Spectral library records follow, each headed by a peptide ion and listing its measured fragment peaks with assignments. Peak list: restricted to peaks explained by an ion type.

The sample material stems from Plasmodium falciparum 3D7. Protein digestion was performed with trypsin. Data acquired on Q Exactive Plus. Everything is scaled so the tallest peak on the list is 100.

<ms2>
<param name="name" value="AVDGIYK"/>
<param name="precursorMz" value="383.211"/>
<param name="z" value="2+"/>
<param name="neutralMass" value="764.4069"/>
<productMz>129.103 130.087 136.076 143.118 147.113 171.113 215.103 249.160 258.145 272.126 277.155 286.140 292.166 310.177 423.259 449.206 480.283 577.299 595.310 694.378</productMz>
<y>20 10 17 100 21 21 2 2 13 2 1 23 6 40 2 2 17 4 55 8</y>
<label>"y(1)-H2O" "y(1)-NH3" "immonium Y" "a(2)" "y(1)" "b(2)" "int. VD" "int. IY-CO" "a(3)" "int. VDG" "int. IY" "b(3)" "y(2)-H2O" "y(2)" "y(3)" "int. DGIY" "y(4)" "y(5)-H2O" "y(5)" "y(6)"</label>
</ms2>
Chance of being right: 0.99

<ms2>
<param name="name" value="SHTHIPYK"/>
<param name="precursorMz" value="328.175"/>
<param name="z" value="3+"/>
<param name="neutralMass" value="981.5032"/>
<productMz>110.072 129.103 130.087 136.076 147.113 204.118 211.119 221.104 225.099 232.106 233.129 239.114 261.124 292.166 308.136 310.176 326.146 352.198 407.230 435.210 445.195 463.205 520.315 576.290</productMz>
<y>42 100 41 30 63 24 16 7 51 21 96 19 33 11 27 69 41 8 83 29 33 67 7 11</y>
<label>"immonium H" "y(1)-H2O" "y(1)-NH3" "immonium Y" "y(1)" "y(3)++" "int. HT-CO" "int. HT-H2O" "b(2)" "b(4)++" "int. PY-CO" "int. HT" "int. PY" "y(2)-H2O" "b(3)-H2O" "y(2)" "b(3)" "int. THI" "y(3)" "a(4)" "b(4)-H2O" "b(4)" "y(4)" "b(5)"</label>
</ms2>
Chance of being right: 0.99

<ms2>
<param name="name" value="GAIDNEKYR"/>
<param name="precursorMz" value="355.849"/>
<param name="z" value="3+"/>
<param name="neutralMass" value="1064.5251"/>
<productMz>101.072 129.066 136.076 175.120 201.124 229.119 230.077 289.159 338.183 346.672 403.693 404.186 412.699 460.235 466.279 469.242 577.310 595.321 692.339 709.364 807.367 824.392</productMz>
<y>100 36 25 35 14 15 12 6 36 13 10 20 97 8 36 54 7 32 9 42 18 67</y>
<label>"a(2)" "b(2)" "immonium Y" "y(1)" "int. ID-CO" "int. ID" "int. DN" "y(4)-H2O++" "y(2)" "y(5)-NH3++" "y(6)-H2O++" "y(6)-NH3++" "y(6)++" "y(7)-H2O++" "y(3)" "y(7)++" "y(4)-H2O" "y(4)" "y(5)-NH3" "y(5)" "y(6)-NH3" "y(6)"</label>
</ms2>
Chance of being right: 0.99

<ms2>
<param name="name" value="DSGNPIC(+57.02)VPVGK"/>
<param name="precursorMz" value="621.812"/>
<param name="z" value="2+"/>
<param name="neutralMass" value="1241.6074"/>
<productMz>129.103 144.077 147.113 169.134 172.072 175.072 183.150 185.056 186.124 197.128 203.067 204.135 211.144 242.078 259.105 303.204 346.136 356.121 371.176 374.131 382.246 400.256 435.250 454.158 470.244 499.325 659.356 772.441 869.493</productMz>
<y>10 4 6 5 8 23 17 16 5 4 28 28 8 24 4 5 6 7 16 19 6 100 43 6 14 14 35 13 100</y>
<label>"y(1)-H2O" "int. GN-CO" "y(1)" "int. VP-CO" "int. GN" "a(2)" "int. PI-CO" "b(2)-H2O" "y(2)-H2O" "int. VP" "b(2)" "y(2)" "int. PI" "b(3)-H2O" "int. SGN" "y(3)" "a(4)" "b(4)-H2O" "int. PIC(+57.02)" "b(4)" "y(4)-H2O" "y(4)" "y(8)++" "b(5)-NH3" "int. PIC(+57.02)V" "y(5)" "y(6)" "y(7)" "y(8)"</label>
</ms2>
Chance of being right: 0.99

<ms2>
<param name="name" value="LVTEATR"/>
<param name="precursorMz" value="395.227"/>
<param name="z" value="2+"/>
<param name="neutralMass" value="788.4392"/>
<productMz>158.092 173.092 175.119 185.165 201.124 203.103 213.160 231.098 259.140 276.167 289.151 302.134 329.680 330.178 347.204 386.222 458.238 476.247 559.284 560.269 577.295 658.354 676.363</productMz>
<y>2 1 8 65 1 4 14 4 3 2 2 2 4 4 17 3 1 12 2 2 100 4 12</y>
<label>"y(1)-NH3" "int. AT" "y(1)" "a(2)" "int. VT" "int. TE-CO" "b(2)" "int. TE" "y(2)-NH3" "y(2)" "y(5)++" "int. TEA" "y(6)-H2O++" "y(3)-NH3" "y(3)" "p-H2O++" "y(4)-H2O" "y(4)" "y(5)-H2O" "y(5)-NH3" "y(5)" "y(6)-H2O" "y(6)"</label>
</ms2>
Chance of being right: 0.99

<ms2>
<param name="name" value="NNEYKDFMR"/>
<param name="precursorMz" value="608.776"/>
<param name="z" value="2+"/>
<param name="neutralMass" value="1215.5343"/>
<productMz>102.056 120.081 136.076 175.120 212.067 229.094 306.160 341.110 358.137 430.214 453.230 485.727 543.244 551.753 568.256 600.261 696.352 859.416 988.453 1102.511</productMz>
<y>14 16 63 45 37 64 13 18 37 13 63 19 17 31 100 43 58 81 41 13</y>
<label>"immonium E" "immonium F" "immonium Y" "y(1)" "b(2)-NH3" "b(2)" "y(2)" "b(3)-NH3" "b(3)" "y(6)++" "y(3)" "y(7)-H2O++" "y(8)-NH3++" "y(8)++" "y(4)" "p-NH3++" "y(5)" "y(6)" "y(7)" "y(8)"</label>
</ms2>
Chance of being right: 0.99